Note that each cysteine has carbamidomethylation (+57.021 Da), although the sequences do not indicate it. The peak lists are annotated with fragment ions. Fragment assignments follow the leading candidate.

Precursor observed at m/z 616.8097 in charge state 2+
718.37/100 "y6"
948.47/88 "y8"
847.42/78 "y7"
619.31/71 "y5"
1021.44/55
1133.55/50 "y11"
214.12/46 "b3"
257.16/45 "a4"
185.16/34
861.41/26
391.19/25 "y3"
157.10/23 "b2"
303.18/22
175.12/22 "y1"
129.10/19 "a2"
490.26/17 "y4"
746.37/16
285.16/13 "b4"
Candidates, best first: {"VGGATEVEVSER": "very high, 99%"}
Mods: none; Precursor error: +0.3 ppm; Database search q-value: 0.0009; Order taken from the database: S10-E11

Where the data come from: Recorded for this sample: organism: Medusavirus; material: purified virus particles; extract: whole virion proteins, tryptic digest; genome: AP018495. Digested with trypsin. The instrument was Q Exactive Plus.